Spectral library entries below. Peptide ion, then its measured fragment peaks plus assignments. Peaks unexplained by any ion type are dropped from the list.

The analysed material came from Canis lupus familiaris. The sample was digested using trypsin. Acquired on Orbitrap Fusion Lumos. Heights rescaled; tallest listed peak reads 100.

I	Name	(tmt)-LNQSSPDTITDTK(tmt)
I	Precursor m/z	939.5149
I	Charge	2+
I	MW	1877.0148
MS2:
(230.170, 100) <intact tag>
(315.259, 48) <a1>
(343.254, 75) <b1>
(376.277, 24) <y1>
(457.297, 29) <b2>
(477.324, 73) <y2>
(557.361, 19) <a3>
(585.355, 19) <b3>
(592.350, 16) <y3>
(759.422, 17) <b5>
(907.529, 20) <y6>
(971.503, 18) <b7>
(1119.611, 21) <y8>
(1206.642, 17) <y9>
(1401.711, 14) <b11>
Estimated confidence: 0.99